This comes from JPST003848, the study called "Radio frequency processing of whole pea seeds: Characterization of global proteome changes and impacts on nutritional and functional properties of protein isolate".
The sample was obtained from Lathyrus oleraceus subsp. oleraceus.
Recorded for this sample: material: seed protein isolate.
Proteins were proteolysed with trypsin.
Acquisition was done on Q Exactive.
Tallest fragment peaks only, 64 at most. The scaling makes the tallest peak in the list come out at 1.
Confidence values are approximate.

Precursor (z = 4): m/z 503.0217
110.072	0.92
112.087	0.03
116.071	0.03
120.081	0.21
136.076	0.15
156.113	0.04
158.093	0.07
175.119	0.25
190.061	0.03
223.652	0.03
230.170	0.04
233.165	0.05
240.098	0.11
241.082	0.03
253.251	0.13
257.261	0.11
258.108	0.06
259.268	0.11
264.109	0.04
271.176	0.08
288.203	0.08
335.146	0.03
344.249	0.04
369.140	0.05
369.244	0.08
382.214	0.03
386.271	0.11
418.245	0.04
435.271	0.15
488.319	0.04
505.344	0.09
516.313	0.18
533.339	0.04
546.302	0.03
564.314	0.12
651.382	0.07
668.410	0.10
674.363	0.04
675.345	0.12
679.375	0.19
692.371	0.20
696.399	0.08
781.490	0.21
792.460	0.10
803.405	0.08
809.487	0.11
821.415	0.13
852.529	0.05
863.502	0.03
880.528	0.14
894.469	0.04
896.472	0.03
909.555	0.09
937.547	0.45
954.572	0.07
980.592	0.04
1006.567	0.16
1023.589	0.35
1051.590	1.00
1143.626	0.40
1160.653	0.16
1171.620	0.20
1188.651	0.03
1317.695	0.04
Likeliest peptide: [+229.1629]-RFYLAGNHEQEFLR (0.99)
Elemental formula: C89[13C]4H138N25[15N]O24
Theoretical neutral mass: 2008.0482 Da
Mass error: +4.7 ppm
Intensity explained: 80%
Cleavages seen: 13 of 13
Precursor neutral mass: 2008.058 Da
Identified fragments:
m/z 175.119: y1
m/z 288.203: y2
m/z 435.271: y3
m/z 564.314: y4
m/z 692.371: y5
m/z 821.415: y6
m/z 386.271: b1
m/z 533.339: b2
m/z 696.399: b3
m/z 809.487: b4
m/z 880.528: b5
m/z 937.547: b6
m/z 1051.590: b7
m/z 1188.651: b8
m/z 1317.695: b9
m/z 158.093: y1-NH3
m/z 271.176: y2-NH3
m/z 418.245: y3-NH3
m/z 546.302: y4-H2O
m/z 674.363: y5-H2O
m/z 675.345: y5-NH3
m/z 803.405: y6-H2O
m/z 516.313: b2-NH3
m/z 679.375: b3-NH3
m/z 792.460: b4-NH3
m/z 863.502: b5-NH3
m/z 1171.620: b8-NH3
m/z 505.344: a2
m/z 668.410: a3
m/z 781.490: a4
m/z 852.529: a5
m/z 909.555: a6
m/z 1023.589: a7
m/z 1160.653: a8
m/z 240.098: internal EQ-H2O
m/z 258.108: internal EQ
m/z 110.072: immonium H
m/z 112.087: immonium R-NH3
m/z 120.081: immonium F
m/z 136.076: immonium Y
m/z 230.170: intact tag